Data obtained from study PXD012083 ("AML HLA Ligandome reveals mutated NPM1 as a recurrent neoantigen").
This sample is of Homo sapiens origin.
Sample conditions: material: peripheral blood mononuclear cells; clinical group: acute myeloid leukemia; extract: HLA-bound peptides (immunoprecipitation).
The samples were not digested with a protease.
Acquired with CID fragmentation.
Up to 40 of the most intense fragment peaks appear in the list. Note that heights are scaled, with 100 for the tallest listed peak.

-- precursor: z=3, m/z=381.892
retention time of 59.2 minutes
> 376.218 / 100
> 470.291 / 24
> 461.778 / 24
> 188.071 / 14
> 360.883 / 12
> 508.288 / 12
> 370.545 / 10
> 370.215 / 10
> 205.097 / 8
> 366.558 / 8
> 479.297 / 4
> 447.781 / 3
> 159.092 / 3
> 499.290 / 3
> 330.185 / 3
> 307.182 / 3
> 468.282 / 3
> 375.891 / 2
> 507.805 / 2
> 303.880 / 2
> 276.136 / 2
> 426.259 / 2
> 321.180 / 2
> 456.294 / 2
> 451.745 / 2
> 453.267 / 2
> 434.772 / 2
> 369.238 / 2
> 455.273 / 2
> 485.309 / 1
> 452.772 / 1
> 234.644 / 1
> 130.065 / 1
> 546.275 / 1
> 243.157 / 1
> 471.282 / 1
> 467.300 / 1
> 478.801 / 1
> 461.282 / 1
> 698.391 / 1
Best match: KLKDIRNAW
How sure: high, 99%
Calculated mass: 1142.6560 Da | Share of listed intensity explained: 70% | Protein: mRNA turnover protein 4 homolog (MRTO4, Q9UKD2) | Precursor neutral mass: 1142.654 Da | Stretches of unproven order: K3-D4, R6-N7
Assigned peaks: 159.092 -> immonium W, 205.097 -> y1, 234.644 -> b4-NH3++, 243.157 -> b4++, 276.136 -> y2, 330.185 -> y5++, 369.238 -> b6-NH3++, 375.891 -> precursor-H2O+++, 376.218 -> precursor-NH3+++, 426.259 -> b7-NH3++, 434.772 -> b7++, 451.745 -> y7++, 455.273 -> int IRNA, 461.282 -> b8-H2O++, 461.778 -> b8-NH3++, 467.300 -> b4-H2O, 468.282 -> b4-NH3, 470.291 -> b8++, 485.309 -> b4, 508.288 -> y8++, 546.275 -> y4